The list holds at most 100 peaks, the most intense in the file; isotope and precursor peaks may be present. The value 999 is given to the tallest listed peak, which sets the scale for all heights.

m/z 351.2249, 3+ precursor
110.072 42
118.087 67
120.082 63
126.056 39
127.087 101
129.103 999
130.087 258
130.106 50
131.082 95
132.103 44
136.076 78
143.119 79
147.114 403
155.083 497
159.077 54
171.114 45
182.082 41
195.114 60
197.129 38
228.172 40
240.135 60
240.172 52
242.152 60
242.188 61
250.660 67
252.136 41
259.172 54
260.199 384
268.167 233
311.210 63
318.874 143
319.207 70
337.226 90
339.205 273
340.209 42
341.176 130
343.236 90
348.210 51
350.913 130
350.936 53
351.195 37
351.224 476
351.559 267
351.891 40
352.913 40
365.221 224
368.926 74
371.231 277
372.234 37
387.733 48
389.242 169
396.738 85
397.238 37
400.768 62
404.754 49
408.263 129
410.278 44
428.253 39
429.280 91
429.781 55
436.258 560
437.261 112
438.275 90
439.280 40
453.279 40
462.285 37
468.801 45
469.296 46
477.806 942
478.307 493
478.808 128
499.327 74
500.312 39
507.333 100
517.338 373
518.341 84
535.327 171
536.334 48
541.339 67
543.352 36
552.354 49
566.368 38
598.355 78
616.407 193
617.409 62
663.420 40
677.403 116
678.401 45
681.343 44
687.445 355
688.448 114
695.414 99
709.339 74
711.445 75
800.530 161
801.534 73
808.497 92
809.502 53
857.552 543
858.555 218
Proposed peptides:
1. PPGLAVKELK (99%)
Modifications: none; Theoretical neutral mass: 1050.6437 Da; Share of listed intensity explained: 83%; Cleavages seen: 9 of 9; Source protein: Large ribosomal subunit protein eL38 (RPL38, P63173); Taxon: Homo sapiens; Neutral mass: 1050.653 Da
Assigned peaks:
- int. PG-CO, 127.087
- y1-H2O, 129.103
- y1-NH3, 130.087
- y1-H2O iso1, 130.106
- int. GL-CO, 143.119
- y1, 147.114
- int. PG, 155.083
- int. GL, 171.114
- b2, 195.114
- int. VK, 228.172
- int. GLA, 242.152
- y2-H2O, 242.188
- y4-NH3++, 250.660
- b3, 252.136
- y4++, 259.172
- y2, 260.199
- int. PGL, 268.167
- y9+++, 318.874
- y9+++ iso1, 319.207
- a4, 337.226
- int. PGLA, 339.205
- int. PGLA iso1, 340.209
- prec+++, 351.224
- prec+++ iso1, 351.559
- prec+++ iso2, 351.891
- b4, 365.221
- y3-H2O, 371.231
- y3-H2O iso1, 372.234
- b8-H2O++, 387.733
- y3, 389.242
- b8++, 396.738
- b8++ iso1, 397.238
- y7++, 400.768
- a5, 408.263
- int. AVKE, 428.253
- y8++, 429.280
- y8++ iso1, 429.781
- b5, 436.258
- b5 iso1, 437.261
- int. PGLAV, 438.275
- int. PGLAV iso1, 439.280
- b9++, 453.279
- y9-H2O++, 468.801
- y9-NH3++, 469.296
- y9++, 477.806
- y9++ iso1, 478.307
- y9++ iso2, 478.808
- y4-H2O, 499.327
- y4-NH3, 500.312
- a6, 507.333
- y4, 517.338
- y4 iso1, 518.341
- b6, 535.327
- b6 iso1, 536.334
- int. PGLAVK, 566.368
- y5, 616.407
- y5 iso1, 617.409
- b7, 663.420
- y6, 687.445
- y6 iso1, 688.448
- y7, 800.530
- y7 iso1, 801.534
- y8, 857.552
- y8 iso1, 858.555

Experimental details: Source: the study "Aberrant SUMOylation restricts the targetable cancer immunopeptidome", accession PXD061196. The biological source of the sample is Homo sapiens. Sample conditions: strain: Karpas-1106P; material: cells (cell line); health: primary mediastinal large B-cell lymphoma; extract: HLA class-I bound peptides (W6/32 immunopurification). Enzyme field: none; sample not digested. Fragment spectra were generated by HCD and measured on Q Exactive.